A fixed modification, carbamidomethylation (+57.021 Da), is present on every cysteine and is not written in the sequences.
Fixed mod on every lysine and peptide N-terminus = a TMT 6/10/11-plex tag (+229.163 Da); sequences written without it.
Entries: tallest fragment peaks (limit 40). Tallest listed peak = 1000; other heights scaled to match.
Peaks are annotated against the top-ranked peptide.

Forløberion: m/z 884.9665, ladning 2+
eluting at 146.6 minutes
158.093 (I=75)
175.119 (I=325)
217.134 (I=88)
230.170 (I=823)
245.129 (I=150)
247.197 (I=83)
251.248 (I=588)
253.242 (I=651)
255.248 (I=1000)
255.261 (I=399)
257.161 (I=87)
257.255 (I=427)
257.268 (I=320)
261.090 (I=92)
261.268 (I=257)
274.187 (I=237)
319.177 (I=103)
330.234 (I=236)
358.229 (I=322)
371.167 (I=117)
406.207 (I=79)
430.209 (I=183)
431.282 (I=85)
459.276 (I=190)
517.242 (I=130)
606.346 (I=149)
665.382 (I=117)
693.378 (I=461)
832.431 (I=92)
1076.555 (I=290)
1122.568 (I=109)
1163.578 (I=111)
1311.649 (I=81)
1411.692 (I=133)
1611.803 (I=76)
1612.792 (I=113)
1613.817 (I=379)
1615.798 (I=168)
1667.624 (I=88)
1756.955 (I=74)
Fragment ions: y1 +R = 175.119; y2 +V = 274.187; y7 = 832.431; y9 +PF = 1076.555; y10 +S = 1163.578; y12 +TF = 1411.692; b1 +Q = 358.229; b2 +T = 459.276; b3 +F = 606.346; b4 +S = 693.378; b8 = 1122.568; y1-NH3 = 158.093; y2-NH3 = 257.161; y4-NH3 = 517.242; a1 = 330.234; a2 = 431.282; a4 = 665.382; int PFGQ = 430.209; tag ion = 230.170
Plausible peptides: {"QTFSPFGQIMEVR": "high"}
PTMs: only the fixed ones
Molecular formula: C77[13C]4H126N19[15N]O22S
Monoisotopic mass: 1767.9181 Da
Error: +0.2 ppm
Bonds covered: 8 of 12
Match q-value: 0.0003
Observed mass: 1767.918 Da
Order not shown by the fragments: P5-F6, G7-Q8, I9-E11

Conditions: Sample: Cyprinodon variegatus. Experimental condition: run type: fraction series; material: liver; sex: male; TMT mix: 5 ethinyl estradiol 100 ng/L pools and 5 solvent control (DMSO) pools; time: 7 days exposure. The proteins underwent trypsin digestion. MS/MS acquired on LTQ Orbitrap Elite.